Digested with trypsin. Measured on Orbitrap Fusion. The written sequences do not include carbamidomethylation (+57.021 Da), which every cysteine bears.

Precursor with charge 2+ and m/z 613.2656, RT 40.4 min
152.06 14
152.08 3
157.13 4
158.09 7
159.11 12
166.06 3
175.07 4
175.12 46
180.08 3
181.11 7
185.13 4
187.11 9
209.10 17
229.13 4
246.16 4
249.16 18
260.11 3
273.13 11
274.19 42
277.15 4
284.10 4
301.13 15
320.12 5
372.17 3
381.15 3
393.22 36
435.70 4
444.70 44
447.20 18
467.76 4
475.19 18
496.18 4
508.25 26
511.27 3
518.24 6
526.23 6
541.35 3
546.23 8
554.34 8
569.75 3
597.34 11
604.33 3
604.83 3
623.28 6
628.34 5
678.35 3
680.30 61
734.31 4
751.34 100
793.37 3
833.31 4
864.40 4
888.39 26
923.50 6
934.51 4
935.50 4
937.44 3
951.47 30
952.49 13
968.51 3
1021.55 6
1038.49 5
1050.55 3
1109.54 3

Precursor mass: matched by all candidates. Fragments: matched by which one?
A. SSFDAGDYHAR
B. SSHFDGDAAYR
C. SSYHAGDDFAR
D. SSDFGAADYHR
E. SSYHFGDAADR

C fits best.

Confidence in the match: near certain
Peak annotations: y1-NH3 at 158.09, b2 at 175.07, y1 at 175.12, internal HA-CO at 181.11, internal HA at 209.10, y2-NH3 at 229.13, y2 at 246.16, internal YH-CO at 273.13, internal YH at 301.13, b3-H2O at 320.12, internal YHA at 372.17, internal HAGD at 381.15, y3 at 393.22, y8-H2O++ at 435.70, y8++ at 444.70, a4 at 447.20, b4 at 475.19, y4 at 508.25, y9++ at 526.23, b5 at 546.23, y10++ at 569.75, y5 at 623.28, y6 at 680.30, y7-NH3 at 734.31, y7 at 751.34, b8 at 833.31, y8 at 888.39